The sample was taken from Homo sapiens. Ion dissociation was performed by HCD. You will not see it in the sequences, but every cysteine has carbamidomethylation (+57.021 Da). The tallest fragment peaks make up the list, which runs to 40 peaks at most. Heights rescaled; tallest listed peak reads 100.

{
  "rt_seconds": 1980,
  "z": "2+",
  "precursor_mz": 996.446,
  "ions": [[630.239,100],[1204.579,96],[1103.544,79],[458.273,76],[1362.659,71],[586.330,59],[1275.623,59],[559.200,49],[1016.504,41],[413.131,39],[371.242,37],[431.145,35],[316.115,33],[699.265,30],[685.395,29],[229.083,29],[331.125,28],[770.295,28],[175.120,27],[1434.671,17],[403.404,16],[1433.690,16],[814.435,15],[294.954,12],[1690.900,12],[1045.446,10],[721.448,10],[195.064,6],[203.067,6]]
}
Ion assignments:
- y1 +R, 175.120
- y3 +PV, 371.242
- y4 +S, 458.273
- y5 +Q, 586.330
- y6 +V, 685.395
- y7 +E, 814.435
- y9 +SD, 1016.504
- y10 +S, 1103.544
- y11 +T, 1204.579
- y12 +A, 1275.623
- y13 +S, 1362.659
- y14 +A, 1433.690
- b2 +(ac)-GE, 229.083
- b3 +S, 316.115
- b4 +D, 431.145
- b5 +Q, 559.200
- b6 +A, 630.239
- b4-18, 413.131
- b7-18, 699.265
- b8-18, 770.295
- internal SD, 203.067
- internal SDQ, 331.125
Candidate: (ac)-GESDQASATSSDEVQSPVR (0.99)
Mods: acetylation on the N-terminus
Elemental formula: C78H126N24O37
Matched intensity: 92%
Observed mass: 1990.877 Da
Stretches of unproven order: G1-E2, S11-D12, P17-V18